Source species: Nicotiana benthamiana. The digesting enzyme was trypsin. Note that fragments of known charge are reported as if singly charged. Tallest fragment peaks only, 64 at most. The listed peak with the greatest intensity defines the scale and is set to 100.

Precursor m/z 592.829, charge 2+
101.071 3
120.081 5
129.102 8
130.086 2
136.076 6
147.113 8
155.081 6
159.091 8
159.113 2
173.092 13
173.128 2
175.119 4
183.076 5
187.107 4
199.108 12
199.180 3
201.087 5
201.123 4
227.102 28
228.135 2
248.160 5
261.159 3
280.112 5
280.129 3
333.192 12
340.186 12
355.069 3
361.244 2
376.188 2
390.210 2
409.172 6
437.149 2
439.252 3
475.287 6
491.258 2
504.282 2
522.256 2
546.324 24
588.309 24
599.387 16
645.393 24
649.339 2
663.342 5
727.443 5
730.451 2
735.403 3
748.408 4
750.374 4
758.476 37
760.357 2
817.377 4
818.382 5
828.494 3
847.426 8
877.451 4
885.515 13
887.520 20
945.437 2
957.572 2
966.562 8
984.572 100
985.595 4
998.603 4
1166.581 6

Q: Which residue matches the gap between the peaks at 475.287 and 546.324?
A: With a residue mass of 71.037, alanine (A) matches the gap of 71.037.

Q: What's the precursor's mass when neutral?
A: 1183.643 Da [(m/z − 1.00728) × 2].

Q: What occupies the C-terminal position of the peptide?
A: Lysine (K).

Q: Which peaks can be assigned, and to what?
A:
| m/z | ion |
|---|---|
| 147.11 | y1 +K |
| 248.16 | y2 +T |
| 361.24 | y3 +L |
| 475.29 | y4 +N |
| 546.32 | y5 +A |
| 645.39 | y6 +V |
| 758.48 | y7 +L |
| 887.52 | y8 +E |
| 984.57 | y9 +P |
| 201.09 | b2 +EA |
| 129.10 | y1-H2O |
| 130.09 | y1-NH3 |
| 966.56 | y9-H2O |
| 183.08 | b2-H2O |
| 280.13 | b3-H2O |
| 409.17 | b4-H2O |
| 522.26 | b5-H2O |
| 173.09 | a2 |
| 199.11 | PE-CO internal |
| 227.10 | PE internal |
| 228.14 | NL internal |
| 340.19 | PEL internal |
| 439.25 | PELV internal |

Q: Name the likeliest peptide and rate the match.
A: EAPELVANLTK
Estimated confidence: 0.99
Alternatives: n/a

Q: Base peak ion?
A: m/z 984.572 is identified as y9, representing the last 9 residues (PELVANLTK), charge 1+.